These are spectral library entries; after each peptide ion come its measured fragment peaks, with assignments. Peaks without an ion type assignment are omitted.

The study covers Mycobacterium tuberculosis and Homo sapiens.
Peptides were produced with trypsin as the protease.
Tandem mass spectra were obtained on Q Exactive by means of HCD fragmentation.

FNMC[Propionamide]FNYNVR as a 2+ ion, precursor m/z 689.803
Masse 104.053 Int. 5 = immonium M
Masse 120.080 Int. 100 = immonium F
Masse 136.075 Int. 11 = immonium Y
Masse 175.118 Int. 14 = y1
Masse 234.123 Int. 5 = a2
Masse 245.090 Int. 14 = b2-NH3
Masse 262.117 Int. 44 = b2
Masse 274.190 Int. 3 = y2
Masse 371.200 Int. 4 = y3-NH3
Masse 376.130 Int. 4 = b3-NH3
Masse 388.230 Int. 5 = y3
Masse 393.157 Int. 4 = b3
Masse 551.288 Int. 6 = y4
Masse 648.309 Int. 3 = y5-NH3
Masse 665.335 Int. 21 = y5
Masse 812.398 Int. 38 = y6
Masse 986.445 Int. 30 = y7
Masse 1117.488 Int. 17 = y8
Masse 1231.525 Int. 4 = y9
P(correct): 90%

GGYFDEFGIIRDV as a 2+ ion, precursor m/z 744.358
Masse 102.055 Int. 5 = immonium E
Masse 120.081 Int. 50 = immonium F
Masse 136.075 Int. 100 = immonium Y
Masse 143.117 Int. 5 = GI-CO internal
Masse 171.112 Int. 3 = GI internal
Masse 235.107 Int. 3 = FD-CO internal
Masse 245.076 Int. 4 = DE internal
Masse 249.123 Int. 3 = EF-CO internal
Masse 263.104 Int. 6 = FD internal
Masse 277.118 Int. 3 = EF internal
Masse 278.113 Int. 16 = b3
Masse 389.212 Int. 11 = y3
Masse 392.145 Int. 6 = FDE internal
Masse 449.164 Int. 3 = DEFG internal
Masse 502.297 Int. 15 = y4
Masse 615.383 Int. 6 = y5
Masse 672.402 Int. 31 = y6
Masse 819.469 Int. 30 = y7
Masse 930.510 Int. 4 = y8-H2O
Masse 948.512 Int. 21 = y8
Masse 1063.539 Int. 30 = y9
Masse 1210.607 Int. 13 = y10
P(correct): 99%